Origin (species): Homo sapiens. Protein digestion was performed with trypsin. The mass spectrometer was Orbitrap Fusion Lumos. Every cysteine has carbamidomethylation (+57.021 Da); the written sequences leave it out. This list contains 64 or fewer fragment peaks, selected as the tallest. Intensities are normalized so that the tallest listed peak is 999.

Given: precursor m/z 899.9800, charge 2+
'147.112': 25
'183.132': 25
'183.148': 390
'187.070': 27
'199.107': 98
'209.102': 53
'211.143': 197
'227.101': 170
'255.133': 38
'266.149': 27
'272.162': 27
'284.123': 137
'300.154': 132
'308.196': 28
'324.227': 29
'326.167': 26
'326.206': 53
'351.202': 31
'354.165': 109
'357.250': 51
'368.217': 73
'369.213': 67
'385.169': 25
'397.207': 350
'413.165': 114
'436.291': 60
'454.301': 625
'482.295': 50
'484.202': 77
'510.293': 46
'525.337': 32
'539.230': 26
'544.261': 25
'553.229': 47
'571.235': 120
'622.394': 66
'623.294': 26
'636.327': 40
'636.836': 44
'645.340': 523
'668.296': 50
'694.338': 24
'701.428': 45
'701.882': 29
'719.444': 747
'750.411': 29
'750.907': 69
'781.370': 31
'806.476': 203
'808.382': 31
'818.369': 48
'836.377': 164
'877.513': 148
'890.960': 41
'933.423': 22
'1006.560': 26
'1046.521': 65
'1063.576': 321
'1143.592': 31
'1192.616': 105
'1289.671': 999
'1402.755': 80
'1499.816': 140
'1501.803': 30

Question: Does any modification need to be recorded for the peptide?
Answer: None to report.

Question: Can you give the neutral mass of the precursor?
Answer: Neutral mass: 1797.945 Da; formula: (m/z − 1.00728) × 2.

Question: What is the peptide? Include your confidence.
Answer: {"ADIPLPEGEASPPAPPLK": 0.99}

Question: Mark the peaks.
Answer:
- 147.112: y1
- 357.250: y3
- 454.301: y4
- 525.337: y5
- 622.394: y6
- 719.444: y7
- 806.476: y8
- 877.513: y9
- 1006.560: y10
- 1063.576: y11
- 1192.616: y12
- 1289.671: y13
- 645.340: y13^2
- 1402.755: y14
- 701.882: y14^2
- 1499.816: y15
- 750.411: y15^2
- 187.070: b2
- 300.154: b3
- 397.207: b4
- 510.293: b5
- 436.291: y4-18
- 636.327: y13-18^2
- 272.162: a3
- 369.213: a4
- 482.295: a5
- 183.148: int. IP-28
- 199.107: int. PE-28
- 211.143: int. IP
- 227.101: int. PE
- 266.149: int. PPA
- 284.123: int. PEG
- 308.196: int. PLP
- 324.227: int. IPL
- 385.169: int. EASP
- 413.165: int. PEGE
- 484.202: int. PEGEA
- 571.235: int. PEGEAS

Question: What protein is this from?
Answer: V-type proton ATPase 116 kDa subunit a 2 (ATP6V0A2, Q9Y487), residues 75 to 92.

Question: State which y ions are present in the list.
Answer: y1, y3, y4, y5, y6, y7, y8, y9, y10, y11, y12, y13, y14 and y15.